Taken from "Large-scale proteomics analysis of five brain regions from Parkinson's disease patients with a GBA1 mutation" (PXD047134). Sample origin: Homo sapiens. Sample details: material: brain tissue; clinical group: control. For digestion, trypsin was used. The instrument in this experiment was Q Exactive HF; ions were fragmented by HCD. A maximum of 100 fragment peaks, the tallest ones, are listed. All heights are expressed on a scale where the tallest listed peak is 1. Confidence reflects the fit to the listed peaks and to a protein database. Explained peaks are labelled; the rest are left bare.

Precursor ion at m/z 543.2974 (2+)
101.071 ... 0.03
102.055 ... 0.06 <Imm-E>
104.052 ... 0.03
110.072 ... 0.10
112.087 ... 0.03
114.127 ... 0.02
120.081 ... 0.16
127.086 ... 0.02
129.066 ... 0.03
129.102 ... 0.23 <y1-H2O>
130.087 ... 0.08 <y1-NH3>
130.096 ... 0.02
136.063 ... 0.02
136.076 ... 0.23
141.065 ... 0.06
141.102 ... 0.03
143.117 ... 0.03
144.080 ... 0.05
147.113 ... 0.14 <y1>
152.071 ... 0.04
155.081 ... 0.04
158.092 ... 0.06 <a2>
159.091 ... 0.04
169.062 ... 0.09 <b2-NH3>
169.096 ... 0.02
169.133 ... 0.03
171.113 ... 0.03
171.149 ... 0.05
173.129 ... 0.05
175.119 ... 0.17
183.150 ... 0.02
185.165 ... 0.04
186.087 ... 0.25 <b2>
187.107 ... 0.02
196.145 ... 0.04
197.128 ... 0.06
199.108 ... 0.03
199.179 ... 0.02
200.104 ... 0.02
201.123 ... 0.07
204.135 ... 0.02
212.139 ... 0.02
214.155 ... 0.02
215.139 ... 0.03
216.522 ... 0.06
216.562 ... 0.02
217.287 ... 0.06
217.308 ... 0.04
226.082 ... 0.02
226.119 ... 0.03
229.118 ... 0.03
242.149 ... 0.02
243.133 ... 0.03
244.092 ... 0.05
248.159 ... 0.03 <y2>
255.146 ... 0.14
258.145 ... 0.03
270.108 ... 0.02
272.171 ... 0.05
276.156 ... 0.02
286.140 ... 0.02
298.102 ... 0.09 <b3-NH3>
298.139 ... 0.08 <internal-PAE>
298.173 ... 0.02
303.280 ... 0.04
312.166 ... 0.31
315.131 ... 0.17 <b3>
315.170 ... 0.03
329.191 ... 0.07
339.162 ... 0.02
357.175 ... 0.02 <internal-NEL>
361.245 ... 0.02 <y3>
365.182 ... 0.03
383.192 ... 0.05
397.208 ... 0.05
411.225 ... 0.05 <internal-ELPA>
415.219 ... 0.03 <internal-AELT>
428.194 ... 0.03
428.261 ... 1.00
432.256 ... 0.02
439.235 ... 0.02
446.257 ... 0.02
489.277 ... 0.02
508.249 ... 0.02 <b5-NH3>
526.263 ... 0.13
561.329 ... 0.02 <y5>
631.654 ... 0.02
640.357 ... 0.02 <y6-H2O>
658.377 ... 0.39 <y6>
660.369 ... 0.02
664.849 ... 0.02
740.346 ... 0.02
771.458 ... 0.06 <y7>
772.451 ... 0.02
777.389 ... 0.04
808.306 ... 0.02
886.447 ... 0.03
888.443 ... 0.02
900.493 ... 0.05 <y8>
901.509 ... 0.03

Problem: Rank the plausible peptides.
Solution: ANELPAELTK
Confidence in the match: confident, 99%
Runners-up: none close